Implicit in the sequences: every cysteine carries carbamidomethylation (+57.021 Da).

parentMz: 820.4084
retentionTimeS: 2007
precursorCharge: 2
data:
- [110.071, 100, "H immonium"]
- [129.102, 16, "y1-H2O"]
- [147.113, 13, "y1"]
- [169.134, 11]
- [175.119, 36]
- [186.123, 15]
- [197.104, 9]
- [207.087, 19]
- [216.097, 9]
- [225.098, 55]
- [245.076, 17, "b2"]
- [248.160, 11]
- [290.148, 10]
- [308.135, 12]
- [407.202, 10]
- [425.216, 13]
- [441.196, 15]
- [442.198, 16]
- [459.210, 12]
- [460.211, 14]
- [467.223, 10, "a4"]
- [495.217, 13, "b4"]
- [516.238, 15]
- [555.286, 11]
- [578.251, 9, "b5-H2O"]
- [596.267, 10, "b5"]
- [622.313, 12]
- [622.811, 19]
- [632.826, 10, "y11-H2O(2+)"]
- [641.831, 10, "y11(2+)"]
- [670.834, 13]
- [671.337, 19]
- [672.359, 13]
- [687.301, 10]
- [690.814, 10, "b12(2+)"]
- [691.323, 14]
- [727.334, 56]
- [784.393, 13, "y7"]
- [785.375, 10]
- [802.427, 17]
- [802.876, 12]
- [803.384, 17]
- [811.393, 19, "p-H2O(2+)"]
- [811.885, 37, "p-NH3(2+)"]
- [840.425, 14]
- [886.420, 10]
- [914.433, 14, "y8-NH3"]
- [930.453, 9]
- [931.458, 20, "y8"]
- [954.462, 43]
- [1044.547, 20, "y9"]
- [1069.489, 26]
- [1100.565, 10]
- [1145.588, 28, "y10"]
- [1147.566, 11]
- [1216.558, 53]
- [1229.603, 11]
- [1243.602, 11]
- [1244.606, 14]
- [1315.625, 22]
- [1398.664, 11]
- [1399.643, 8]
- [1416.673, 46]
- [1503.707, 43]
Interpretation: EDLHTLFSNHGEIK, 99%
Monoisotopic mass: 1638.8002 Da; Intensity explained: 30%; Bonds covered: 8 of 13; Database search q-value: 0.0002; Precursor neutral mass: 1638.802 Da; Stretches of unproven order: E1-D2, S8-E12

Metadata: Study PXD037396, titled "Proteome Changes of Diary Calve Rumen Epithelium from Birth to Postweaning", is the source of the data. organism=Bos taurus. Sample details: strain: Holstein; material: rumen epithelium. The sample was digested using trypsin. Peptides were fragmented with HCD and the spectra were recorded on Q Exactive HF.